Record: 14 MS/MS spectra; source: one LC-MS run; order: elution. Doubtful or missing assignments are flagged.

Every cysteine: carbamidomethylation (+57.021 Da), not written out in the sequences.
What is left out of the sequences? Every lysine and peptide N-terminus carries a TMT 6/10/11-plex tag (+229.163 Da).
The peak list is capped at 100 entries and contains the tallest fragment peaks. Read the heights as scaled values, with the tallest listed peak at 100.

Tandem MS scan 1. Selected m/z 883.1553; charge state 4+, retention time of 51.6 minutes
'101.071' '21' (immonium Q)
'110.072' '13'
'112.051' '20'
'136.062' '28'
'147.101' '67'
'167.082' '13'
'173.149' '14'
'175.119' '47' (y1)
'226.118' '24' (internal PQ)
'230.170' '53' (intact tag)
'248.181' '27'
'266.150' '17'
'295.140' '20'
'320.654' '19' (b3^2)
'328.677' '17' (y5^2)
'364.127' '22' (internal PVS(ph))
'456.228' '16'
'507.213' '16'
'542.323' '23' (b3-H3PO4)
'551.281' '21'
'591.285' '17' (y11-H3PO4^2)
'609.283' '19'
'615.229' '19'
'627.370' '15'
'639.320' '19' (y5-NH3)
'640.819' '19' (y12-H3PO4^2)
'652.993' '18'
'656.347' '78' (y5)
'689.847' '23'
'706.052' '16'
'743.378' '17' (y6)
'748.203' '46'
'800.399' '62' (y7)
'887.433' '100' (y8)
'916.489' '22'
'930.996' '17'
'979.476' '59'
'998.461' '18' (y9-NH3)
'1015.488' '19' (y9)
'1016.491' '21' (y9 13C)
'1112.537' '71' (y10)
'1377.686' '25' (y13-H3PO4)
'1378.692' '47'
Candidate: SRS(ph)PSQQRLS(ph)PQGQQPVS(ph)PQSGSPQQQR
How sure: weak
Alternatives: S(ph)RSPSQQRLS(ph)PQGQQPVS(ph)PQSGSPQQQR (very weak); SRS(ph)PS(ph)QQRLSPQGQQPVS(ph)PQSGSPQQQR (very weak)
Observed mass: 3528.592 Da

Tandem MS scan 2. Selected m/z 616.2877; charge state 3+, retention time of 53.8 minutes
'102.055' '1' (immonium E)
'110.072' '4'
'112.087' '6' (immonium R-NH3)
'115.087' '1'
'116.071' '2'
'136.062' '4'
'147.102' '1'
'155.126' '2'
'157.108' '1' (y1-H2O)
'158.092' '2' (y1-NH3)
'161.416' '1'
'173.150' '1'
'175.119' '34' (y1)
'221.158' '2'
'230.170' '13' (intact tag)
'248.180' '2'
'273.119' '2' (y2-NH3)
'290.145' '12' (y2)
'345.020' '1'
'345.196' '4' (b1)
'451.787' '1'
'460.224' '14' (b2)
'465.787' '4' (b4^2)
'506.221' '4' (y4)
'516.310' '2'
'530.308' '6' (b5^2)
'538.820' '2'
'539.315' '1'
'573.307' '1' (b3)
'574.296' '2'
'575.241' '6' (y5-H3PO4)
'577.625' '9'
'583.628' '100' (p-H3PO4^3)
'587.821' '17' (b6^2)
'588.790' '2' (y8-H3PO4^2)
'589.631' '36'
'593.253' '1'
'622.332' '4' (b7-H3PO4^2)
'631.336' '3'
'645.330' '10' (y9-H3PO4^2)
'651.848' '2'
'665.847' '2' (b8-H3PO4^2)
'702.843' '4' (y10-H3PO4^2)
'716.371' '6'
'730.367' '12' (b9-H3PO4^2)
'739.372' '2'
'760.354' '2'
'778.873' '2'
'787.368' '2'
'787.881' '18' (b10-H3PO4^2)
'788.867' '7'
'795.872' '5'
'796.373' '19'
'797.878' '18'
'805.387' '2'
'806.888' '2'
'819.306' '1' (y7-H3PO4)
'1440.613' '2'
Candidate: DDLKEDS(ph)SEDR
How sure: very strong
Alternatives: none found
PTMs: phosphorylation on S7
Observed mass: 1845.841 Da
Order taken from the database: S8-E9

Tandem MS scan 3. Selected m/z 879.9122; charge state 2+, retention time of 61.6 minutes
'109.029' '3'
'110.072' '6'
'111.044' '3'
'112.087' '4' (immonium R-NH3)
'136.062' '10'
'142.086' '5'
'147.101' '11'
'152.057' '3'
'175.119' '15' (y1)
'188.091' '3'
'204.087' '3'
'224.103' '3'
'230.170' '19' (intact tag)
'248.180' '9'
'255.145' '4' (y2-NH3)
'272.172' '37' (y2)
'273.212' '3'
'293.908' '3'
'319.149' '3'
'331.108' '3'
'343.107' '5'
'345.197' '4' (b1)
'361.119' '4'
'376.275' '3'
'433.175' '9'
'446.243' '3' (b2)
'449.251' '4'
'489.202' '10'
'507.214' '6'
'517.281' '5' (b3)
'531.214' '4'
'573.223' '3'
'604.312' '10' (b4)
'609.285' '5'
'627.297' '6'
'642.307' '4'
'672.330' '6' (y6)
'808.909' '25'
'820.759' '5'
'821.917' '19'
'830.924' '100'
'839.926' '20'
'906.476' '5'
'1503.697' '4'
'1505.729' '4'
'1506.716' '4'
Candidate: DTASLSTT(ph)PSESPR as its M+1 isotope
How sure: very weak
Alternatives: DTASLS(ph)TTPSESPR as its M+1 isotope (very weak); DTASLST(ph)TPSESPR as its M+1 isotope (very weak); DTASLSTTPSES(ph)PR as its M+1 isotope (very weak)
Observed mass: 1757.810 Da (M+1 peak)

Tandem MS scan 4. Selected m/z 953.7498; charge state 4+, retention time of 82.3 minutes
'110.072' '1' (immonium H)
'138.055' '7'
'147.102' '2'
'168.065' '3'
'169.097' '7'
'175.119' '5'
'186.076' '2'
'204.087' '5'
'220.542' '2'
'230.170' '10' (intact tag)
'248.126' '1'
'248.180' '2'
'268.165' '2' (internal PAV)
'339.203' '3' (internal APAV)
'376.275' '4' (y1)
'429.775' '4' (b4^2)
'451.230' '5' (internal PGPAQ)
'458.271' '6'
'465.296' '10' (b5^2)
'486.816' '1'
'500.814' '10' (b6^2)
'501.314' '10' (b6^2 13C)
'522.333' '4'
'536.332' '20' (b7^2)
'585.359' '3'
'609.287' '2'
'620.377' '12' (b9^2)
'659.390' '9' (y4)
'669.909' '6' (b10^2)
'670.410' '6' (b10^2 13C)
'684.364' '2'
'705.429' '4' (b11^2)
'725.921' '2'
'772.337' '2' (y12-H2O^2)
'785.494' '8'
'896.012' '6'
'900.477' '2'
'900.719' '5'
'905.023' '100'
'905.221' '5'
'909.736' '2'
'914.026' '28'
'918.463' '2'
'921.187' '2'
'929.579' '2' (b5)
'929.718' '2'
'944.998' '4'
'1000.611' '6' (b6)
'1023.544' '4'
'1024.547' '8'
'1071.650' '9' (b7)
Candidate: KAEAAAAPAVAPGPAQPGHVS(ph)PTPATTS(ph)PGEK as its M+1 isotope
How sure: very weak
Alternatives: KAEAAAAPAVAPGPAQPGHVSPT(ph)PATTS(ph)PGEK as its M+1 isotope (very weak); KAEAAAAPAVAPGPAQPGHVS(ph)PT(ph)PATTSPGEK as its M+1 isotope (very weak); KAEAAAAPAVAPGPAQPGHVSPTPATT(ph)S(ph)PGEK as its M+1 isotope (very weak)
Observed mass: 3810.970 Da (M+1 peak)

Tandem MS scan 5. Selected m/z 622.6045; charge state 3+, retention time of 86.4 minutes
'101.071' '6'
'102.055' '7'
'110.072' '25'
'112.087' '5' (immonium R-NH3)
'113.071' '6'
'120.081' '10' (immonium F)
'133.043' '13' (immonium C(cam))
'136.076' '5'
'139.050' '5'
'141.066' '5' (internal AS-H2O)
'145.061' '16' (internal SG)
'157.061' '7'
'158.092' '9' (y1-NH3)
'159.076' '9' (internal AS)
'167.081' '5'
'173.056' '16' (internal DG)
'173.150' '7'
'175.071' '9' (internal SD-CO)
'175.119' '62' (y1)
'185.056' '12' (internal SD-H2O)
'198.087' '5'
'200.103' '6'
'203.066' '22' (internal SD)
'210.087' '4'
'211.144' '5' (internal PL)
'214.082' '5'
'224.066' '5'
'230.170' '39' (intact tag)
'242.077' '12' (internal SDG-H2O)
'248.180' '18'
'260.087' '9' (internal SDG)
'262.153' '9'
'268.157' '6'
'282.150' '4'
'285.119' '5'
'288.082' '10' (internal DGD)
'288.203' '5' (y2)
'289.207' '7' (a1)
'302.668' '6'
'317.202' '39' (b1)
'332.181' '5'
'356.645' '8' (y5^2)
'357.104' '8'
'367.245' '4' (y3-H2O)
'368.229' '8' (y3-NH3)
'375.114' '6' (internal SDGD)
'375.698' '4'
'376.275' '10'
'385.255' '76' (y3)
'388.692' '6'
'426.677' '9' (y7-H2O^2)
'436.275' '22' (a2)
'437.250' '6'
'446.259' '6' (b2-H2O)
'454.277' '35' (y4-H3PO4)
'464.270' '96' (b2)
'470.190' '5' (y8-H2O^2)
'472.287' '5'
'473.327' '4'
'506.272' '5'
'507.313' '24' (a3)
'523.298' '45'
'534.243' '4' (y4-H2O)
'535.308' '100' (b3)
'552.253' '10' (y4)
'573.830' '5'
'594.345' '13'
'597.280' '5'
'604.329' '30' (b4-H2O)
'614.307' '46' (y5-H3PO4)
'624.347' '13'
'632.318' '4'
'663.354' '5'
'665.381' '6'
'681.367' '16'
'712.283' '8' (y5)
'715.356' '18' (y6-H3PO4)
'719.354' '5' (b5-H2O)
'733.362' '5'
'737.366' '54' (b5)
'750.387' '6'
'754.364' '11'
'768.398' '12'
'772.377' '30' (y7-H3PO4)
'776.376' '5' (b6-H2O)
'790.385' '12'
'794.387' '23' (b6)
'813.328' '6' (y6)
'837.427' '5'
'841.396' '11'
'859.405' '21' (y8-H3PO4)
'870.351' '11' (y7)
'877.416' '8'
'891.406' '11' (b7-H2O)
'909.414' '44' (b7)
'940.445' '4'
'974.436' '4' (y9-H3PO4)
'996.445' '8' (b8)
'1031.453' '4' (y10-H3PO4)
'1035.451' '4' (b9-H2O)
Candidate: SFASDGDSGTCS(ph)PLR
How sure: very strong
Alternatives: none found
PTMs: phosphorylation on S12
Observed mass: 1864.792 Da
Order taken from the database: S4-D5

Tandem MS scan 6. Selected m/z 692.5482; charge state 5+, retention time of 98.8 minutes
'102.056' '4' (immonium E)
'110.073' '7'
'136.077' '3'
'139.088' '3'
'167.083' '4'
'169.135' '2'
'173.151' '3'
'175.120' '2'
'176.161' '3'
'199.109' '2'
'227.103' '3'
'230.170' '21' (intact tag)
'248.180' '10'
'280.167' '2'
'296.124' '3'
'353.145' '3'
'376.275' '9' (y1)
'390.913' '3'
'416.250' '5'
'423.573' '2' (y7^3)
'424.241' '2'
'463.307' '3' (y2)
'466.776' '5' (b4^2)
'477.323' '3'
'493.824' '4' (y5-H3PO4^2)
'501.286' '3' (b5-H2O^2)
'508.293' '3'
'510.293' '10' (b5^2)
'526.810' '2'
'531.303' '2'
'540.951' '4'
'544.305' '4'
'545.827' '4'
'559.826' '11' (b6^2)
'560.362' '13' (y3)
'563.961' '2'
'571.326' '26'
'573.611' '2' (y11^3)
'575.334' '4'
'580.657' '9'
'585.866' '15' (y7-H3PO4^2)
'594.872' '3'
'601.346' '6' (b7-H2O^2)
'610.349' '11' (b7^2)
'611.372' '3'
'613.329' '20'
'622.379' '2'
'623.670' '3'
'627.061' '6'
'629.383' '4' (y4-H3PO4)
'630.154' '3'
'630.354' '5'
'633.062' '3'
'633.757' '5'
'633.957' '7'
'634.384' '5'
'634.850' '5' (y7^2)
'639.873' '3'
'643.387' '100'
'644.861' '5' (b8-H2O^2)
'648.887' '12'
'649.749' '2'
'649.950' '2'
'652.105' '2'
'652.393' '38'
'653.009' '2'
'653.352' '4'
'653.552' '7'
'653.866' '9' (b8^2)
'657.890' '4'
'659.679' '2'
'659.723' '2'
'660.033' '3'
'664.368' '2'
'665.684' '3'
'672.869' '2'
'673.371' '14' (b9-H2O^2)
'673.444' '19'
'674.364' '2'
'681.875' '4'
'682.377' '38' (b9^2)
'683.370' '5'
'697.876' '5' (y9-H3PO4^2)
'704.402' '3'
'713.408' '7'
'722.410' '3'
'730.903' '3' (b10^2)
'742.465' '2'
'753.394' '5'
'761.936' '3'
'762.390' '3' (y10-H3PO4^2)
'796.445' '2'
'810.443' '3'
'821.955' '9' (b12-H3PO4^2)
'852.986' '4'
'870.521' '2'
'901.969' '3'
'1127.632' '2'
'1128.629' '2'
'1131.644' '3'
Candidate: DKTESVTSGPLS(ph)PEGS(ph)PSKS(ph)PSK
How sure: strong
Alternatives: none found
PTMs: phosphorylation on S12, phosphorylation on S16 and phosphorylation on S20
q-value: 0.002
Observed mass: 3457.705 Da
Order taken from the database: D1-E4, L11-S12, P13-S16, P17-S20

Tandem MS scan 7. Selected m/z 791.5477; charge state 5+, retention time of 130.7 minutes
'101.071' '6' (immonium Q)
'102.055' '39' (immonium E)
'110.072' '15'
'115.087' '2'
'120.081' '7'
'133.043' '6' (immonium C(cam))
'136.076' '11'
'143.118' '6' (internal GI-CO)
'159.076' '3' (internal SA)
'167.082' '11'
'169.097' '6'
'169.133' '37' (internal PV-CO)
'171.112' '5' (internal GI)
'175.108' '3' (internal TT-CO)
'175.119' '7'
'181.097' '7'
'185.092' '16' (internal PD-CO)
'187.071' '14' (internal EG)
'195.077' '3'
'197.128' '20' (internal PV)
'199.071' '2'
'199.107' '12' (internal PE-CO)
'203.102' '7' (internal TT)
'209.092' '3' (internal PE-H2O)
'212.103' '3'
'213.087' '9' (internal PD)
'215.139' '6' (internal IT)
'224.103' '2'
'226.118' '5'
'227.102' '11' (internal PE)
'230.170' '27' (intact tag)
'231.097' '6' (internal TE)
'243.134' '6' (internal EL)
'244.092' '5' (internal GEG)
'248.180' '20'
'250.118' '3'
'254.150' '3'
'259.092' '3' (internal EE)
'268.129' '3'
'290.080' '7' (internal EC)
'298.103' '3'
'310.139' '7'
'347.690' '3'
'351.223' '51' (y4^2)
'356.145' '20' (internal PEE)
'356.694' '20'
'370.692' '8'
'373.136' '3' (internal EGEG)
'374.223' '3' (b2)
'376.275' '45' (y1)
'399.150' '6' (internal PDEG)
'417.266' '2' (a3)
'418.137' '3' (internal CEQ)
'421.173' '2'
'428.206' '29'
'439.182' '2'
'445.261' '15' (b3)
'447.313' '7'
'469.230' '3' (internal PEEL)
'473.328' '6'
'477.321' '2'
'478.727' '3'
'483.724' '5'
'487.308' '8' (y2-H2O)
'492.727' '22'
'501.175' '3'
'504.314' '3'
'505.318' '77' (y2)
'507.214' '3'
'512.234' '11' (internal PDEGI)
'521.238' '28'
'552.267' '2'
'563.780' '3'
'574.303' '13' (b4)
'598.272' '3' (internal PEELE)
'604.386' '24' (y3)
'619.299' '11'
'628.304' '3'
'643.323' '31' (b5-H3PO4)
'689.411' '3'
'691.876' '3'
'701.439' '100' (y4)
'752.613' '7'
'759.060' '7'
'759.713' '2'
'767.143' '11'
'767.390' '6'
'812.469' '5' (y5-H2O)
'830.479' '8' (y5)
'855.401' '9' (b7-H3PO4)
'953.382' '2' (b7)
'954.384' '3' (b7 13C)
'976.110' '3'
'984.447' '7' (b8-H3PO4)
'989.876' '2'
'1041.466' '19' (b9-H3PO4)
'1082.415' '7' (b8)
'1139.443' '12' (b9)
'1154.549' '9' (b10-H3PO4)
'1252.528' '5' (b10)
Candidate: GSAES(ph)PDEGITTTEGEGECEQT(ph)PEELEPVEK as its M+1 isotope
How sure: moderate
Alternatives: GSAES(ph)PDEGITT(ph)TEGEGECEQTPEELEPVEK as its M+1 isotope (very weak); GSAES(ph)PDEGITTT(ph)EGEGECEQTPEELEPVEK as its M+1 isotope (very weak)
Observed mass: 3952.702 Da (M+1 peak)

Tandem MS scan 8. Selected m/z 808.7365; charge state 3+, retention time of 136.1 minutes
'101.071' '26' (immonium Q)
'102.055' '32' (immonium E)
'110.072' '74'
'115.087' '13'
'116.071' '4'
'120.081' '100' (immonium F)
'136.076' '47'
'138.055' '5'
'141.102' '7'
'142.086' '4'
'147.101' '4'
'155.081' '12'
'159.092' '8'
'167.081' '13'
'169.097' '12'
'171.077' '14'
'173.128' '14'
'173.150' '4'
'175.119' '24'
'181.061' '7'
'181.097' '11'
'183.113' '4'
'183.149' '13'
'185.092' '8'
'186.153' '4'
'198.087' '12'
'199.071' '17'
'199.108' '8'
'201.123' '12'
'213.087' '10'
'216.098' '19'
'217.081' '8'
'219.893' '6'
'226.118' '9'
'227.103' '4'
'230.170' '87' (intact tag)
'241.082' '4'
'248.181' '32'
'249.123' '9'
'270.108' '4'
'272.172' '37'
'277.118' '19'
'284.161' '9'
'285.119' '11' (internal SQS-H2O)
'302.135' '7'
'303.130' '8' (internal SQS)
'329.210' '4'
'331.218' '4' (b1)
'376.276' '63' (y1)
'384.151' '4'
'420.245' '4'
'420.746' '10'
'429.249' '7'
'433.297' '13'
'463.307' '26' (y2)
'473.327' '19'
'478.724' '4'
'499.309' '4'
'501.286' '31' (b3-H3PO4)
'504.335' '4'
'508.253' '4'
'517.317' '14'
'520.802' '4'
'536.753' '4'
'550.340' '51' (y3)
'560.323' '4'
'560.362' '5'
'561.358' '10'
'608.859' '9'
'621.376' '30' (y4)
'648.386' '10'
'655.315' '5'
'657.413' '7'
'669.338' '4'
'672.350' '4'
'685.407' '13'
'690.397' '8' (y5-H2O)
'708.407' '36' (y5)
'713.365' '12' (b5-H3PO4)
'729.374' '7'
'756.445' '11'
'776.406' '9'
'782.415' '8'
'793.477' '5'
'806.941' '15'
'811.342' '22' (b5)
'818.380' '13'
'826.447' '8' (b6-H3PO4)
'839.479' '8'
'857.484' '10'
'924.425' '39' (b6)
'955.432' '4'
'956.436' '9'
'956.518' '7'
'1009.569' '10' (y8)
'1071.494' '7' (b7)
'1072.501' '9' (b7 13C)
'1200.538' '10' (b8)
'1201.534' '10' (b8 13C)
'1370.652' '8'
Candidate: TTS(ph)PDLFESQSLTSASSK
How sure: moderate
Alternatives: TT(ph)SPDLFESQSLTSASSK (very weak)
Observed mass: 2423.188 Da

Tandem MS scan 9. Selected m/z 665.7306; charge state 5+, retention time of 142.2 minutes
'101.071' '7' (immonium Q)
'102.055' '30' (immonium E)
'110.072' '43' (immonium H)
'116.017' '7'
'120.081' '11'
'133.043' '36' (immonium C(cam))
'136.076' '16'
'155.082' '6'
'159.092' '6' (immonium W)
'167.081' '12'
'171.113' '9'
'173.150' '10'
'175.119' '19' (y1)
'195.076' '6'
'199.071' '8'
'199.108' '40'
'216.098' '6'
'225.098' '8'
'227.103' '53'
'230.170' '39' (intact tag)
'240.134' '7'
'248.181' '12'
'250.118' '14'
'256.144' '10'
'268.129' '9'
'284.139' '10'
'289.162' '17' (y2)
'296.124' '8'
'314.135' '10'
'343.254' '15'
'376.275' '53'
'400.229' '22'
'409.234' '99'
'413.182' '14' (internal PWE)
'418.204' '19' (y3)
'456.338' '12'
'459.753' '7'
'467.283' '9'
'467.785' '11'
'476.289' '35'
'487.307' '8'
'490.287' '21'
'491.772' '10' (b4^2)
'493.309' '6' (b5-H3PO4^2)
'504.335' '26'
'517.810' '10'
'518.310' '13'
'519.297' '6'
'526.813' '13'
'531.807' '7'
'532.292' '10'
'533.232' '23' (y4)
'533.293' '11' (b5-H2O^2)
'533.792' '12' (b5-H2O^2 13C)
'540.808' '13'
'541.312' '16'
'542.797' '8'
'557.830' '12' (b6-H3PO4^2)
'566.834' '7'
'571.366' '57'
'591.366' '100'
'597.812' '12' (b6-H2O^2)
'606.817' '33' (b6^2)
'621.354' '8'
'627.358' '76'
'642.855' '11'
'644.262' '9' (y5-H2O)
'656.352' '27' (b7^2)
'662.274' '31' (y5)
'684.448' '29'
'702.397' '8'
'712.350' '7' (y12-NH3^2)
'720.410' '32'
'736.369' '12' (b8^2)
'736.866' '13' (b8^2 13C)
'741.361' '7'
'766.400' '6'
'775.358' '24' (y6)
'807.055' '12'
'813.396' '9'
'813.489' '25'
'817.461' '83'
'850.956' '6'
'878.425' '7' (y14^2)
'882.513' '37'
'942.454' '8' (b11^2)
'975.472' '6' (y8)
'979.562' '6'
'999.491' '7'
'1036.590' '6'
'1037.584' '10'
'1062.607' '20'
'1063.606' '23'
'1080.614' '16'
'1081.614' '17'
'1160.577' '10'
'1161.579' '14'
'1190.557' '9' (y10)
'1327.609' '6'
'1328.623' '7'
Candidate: S(ph)IDKTEVCPWEIHSQSLLEDENR as its M+1 isotope
How sure: strong
Alternatives: SIDKT(ph)EVCPWEIHSQSLLEDENR as its M+1 isotope (very weak)
PTMs: phosphorylation on S1
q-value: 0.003
Observed mass: 3323.617 Da (M+1 peak)
Order taken from the database: S1-K4, T5-E6, W10-E11, I12-H13, S14-Q15, S16-L17

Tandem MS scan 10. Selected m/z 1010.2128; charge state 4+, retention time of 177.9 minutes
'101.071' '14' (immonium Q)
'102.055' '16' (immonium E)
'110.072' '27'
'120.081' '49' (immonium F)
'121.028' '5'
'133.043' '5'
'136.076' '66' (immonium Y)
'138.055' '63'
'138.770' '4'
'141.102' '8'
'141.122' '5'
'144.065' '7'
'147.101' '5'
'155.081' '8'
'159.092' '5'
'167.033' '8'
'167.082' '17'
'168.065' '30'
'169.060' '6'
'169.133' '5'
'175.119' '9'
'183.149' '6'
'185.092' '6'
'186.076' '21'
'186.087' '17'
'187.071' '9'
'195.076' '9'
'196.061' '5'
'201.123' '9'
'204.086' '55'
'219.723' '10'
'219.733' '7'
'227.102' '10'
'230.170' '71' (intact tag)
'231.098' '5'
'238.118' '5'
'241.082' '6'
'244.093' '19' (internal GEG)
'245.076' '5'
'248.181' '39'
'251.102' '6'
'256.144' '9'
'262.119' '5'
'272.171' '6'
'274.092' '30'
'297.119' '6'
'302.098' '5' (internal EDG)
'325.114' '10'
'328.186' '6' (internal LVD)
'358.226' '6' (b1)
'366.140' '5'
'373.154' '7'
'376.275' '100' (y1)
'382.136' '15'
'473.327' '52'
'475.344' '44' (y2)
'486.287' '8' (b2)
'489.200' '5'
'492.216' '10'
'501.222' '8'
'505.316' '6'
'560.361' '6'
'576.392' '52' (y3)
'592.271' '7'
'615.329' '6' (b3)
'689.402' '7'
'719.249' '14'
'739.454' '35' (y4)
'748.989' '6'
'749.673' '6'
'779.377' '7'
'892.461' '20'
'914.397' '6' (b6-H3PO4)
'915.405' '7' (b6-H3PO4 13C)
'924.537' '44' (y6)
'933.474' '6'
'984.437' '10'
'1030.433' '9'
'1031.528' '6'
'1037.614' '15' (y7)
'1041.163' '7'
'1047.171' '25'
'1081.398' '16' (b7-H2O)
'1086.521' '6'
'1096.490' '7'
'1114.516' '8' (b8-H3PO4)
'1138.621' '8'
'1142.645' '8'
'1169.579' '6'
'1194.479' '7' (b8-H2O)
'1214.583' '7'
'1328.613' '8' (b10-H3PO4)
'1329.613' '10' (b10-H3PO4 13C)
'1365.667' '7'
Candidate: QQES(ph)DDSLVDYGEGGEGQFNEDGSFIGQYTVK as its M+1 isotope
How sure: strong
Alternatives: none found
PTMs: phosphorylation on S4
Observed mass: 4036.822 Da (M+1 peak)
Order taken from the database: S4-F25, G27-Q28

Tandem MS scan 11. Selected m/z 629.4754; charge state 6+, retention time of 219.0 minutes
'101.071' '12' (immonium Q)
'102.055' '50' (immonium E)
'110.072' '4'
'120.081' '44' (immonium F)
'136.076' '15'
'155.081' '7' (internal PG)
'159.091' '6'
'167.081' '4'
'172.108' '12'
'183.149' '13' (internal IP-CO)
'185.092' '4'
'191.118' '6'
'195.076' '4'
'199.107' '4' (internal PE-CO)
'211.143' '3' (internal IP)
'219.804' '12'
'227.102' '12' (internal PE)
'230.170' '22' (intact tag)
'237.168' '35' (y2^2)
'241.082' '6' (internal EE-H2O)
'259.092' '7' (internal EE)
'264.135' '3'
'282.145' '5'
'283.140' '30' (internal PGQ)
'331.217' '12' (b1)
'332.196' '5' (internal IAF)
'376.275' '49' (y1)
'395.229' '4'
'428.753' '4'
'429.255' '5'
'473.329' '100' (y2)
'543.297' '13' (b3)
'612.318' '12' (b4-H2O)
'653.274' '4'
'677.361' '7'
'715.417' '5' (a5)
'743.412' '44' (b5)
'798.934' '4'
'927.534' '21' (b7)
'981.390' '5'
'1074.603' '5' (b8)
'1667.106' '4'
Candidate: TPDSLIAFIPGQPS(ph)PIPEVSEES(ph)EEEEPK as its M+2 isotope
How sure: weak
Alternatives: TPDSLIAFIPGQPS(ph)PIPEVS(ph)EESEEEEPK as its M+2 isotope (very weak); TPDSLIAFIPGQPSPIPEVS(ph)EES(ph)EEEEPK as its M+2 isotope (very weak)
Observed mass: 3770.809 Da (M+2 peak)

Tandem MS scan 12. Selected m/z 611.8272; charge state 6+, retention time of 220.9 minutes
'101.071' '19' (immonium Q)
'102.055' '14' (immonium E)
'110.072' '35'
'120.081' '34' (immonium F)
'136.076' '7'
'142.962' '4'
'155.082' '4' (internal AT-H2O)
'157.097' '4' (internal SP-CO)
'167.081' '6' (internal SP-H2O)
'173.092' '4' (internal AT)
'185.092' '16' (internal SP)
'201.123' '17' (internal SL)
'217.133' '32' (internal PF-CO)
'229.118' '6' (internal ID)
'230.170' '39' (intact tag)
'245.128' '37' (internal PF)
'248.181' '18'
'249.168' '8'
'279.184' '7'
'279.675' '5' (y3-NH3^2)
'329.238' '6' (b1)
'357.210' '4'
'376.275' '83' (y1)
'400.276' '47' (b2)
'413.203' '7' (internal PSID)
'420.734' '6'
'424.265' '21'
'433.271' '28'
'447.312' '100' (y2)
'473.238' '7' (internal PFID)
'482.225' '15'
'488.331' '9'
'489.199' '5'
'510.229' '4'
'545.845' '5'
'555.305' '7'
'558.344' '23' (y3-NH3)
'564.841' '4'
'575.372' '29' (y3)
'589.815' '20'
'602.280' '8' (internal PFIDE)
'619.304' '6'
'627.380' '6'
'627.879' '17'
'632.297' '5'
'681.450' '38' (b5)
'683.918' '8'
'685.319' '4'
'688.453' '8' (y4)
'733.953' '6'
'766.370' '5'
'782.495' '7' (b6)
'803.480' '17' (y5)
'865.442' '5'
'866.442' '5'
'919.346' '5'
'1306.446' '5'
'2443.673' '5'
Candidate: VAPLATT(ph)EDSLASIPFIDEPTSPSIDLQAK as its M+1 isotope
How sure: strong
Alternatives: none found
PTMs: phosphorylation on T7
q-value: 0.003
Observed mass: 3664.920 Da (M+1 peak)
Order taken from the database: P3-A5, T7-I25

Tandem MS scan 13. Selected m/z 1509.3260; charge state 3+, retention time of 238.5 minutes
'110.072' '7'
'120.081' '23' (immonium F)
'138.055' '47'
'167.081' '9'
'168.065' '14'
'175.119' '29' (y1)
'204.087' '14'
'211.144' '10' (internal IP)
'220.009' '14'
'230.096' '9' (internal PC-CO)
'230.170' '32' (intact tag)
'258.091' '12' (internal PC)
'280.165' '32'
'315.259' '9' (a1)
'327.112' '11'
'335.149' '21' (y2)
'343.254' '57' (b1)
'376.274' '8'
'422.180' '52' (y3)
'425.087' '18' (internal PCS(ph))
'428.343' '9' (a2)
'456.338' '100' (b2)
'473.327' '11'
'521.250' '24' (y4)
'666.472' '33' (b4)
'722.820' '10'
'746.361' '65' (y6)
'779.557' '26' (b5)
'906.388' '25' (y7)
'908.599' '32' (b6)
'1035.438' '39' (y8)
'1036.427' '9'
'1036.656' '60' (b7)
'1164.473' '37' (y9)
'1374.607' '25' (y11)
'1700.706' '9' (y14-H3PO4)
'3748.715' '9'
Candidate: LIPLLEQPVTEDDS(ph)EEEFFDAPCS(ph)PLEECPQVSCR as its M+1 isotope
How sure: weak
Alternatives: LIPLLEQPVT(ph)EDDSEEEFFDAPCS(ph)PLEECPQVSCR as its M+1 isotope (weak)
Observed mass: 4524.956 Da (M+1 peak)

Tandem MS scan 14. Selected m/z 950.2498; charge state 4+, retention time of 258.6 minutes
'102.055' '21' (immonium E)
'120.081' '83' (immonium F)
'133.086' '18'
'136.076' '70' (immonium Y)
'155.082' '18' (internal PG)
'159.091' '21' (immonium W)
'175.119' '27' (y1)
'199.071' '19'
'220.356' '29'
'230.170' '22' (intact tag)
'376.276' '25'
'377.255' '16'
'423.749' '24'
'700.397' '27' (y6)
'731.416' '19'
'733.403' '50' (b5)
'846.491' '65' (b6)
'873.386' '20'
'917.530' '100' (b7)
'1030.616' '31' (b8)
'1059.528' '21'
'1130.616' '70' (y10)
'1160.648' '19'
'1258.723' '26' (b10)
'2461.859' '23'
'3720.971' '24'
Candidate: LADFGLAIEVEGEQQAWFGFAGTPGYLSPEVLR as its M+1 isotope
How sure: strong
Alternatives: none found
PTMs: only the fixed ones
Observed mass: 3796.970 Da (M+1 peak)
Order taken from the database: L1-G5, E9-V10, E11-T23, P24-L27, S28-L32

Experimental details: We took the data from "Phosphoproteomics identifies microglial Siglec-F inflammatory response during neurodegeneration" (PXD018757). In terms of species, the sample is from Mus musculus. Phosphoproteomics of mouse models of neurodegeneration (CK-p25, 5XFAD, Tau P301S) in hippocampus and cortex, compared with wild-type or control mice. TMT-multiplexed peptides were enriched for phosphotyrosine, MAPK/CDK substrate motifs or global phosphopeptides. The sample: method: TMT labelled, phosphopeptide enrichment, LC-MS/MS. Cleaved with trypsin. Fragmented by HCD.